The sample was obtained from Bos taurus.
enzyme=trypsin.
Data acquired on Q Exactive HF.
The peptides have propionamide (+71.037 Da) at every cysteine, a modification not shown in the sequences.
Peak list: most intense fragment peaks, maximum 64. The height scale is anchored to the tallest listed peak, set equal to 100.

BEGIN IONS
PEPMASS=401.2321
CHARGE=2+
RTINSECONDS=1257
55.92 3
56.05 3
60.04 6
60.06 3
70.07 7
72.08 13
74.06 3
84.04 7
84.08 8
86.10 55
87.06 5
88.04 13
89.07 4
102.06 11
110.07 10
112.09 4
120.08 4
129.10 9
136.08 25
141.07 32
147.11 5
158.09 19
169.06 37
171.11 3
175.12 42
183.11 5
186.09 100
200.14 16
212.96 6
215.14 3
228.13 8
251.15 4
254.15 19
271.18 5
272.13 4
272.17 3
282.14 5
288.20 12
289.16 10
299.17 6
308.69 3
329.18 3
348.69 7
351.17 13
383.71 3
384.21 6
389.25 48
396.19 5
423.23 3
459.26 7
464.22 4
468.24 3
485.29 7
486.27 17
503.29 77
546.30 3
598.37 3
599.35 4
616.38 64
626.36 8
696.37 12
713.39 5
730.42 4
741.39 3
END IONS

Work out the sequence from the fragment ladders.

The 2+ precursor at m/z 401.2321 corresponds to a neutral mass of 800.450 Da.

Take water plus a proton (19.018) as the start and read the y series from the C-terminus:
y1 175.12: +156.10 = R
y2 288.20: +113.08 = L/I
y3 389.25: +101.05 = T
y4 503.29: +114.04 = N
y5 616.38: +113.09 = L/I
y6 730.42: +114.04 = N
Last y ion to MH+: 71.04 = A

In the b series, reading runs from the N-terminus and begins at a proton (1.007):
b2 186.09: +185.08 = maybe A + N, or G + Q; order not shown
b3 299.17: +113.08 = L/I

The peptide that matches is ANLNTLR, with a calculated mass of 800.450 Da. These steps cannot tell L from I.

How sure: 99%
Fragment annotation:
- 186.09: b2
- 503.29: y4
- 616.38: y5
- 86.10: immonium L/I
- 389.25: y3
- 175.12: y1
- 169.06: b2-NH3
- 158.09: a2
- 486.27: y4-NH3
- 200.14: internal-NL-CO
- 288.20: y2
- 228.13: internal-NL
- 485.29: y4-H2O
- 299.17: b3
- 282.14: b3-NH3
- 713.39: y6-NH3
- 87.06: immonium N
- 396.19: b4-NH3
- 271.18: a3
- 112.09: immonium R-NH3
- 730.42: y6
- 599.35: y5-NH3
- 329.18: internal-LNT
- 598.37: y5-H2O
- 74.06: immonium T
- 308.69: y5^2
- 215.14: internal-TL